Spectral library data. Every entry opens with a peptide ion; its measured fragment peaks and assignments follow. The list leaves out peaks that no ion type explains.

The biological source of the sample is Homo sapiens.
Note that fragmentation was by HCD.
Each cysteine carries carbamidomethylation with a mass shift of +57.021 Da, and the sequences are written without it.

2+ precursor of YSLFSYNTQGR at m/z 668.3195
120.0791	11	immonium F
136.0740	34	immonium Y
173.1265	8	int(SL-CO)
175.1171	8	y1
201.1215	7	int(SL)
223.1077	27	a2
232.1401	5	y2
233.0921	18	b2-H2O
235.1077	3	int(FS)
251.1026	25	b2
343.1710	3	y3-NH3
346.1760	25	b3-H2O
348.1919	4	int(SLF)
360.1987	7	y3
444.2180	3	y4-NH3
461.2462	9	y4
558.2632	5	y5-NH3
575.2891	20	y5
721.3282	4	y6-NH3
738.3521	32	y6
807.3737	4	y7-H2O
808.3588	6	y7-NH3
825.3844	100	y7
954.4423	5	y8-H2O
955.4278	6	y8-NH3
972.4528	71	y8
1085.5377	23	y9
1154.5559	3	y10-H2O
1172.5674	22	y10
Probability correct: 99%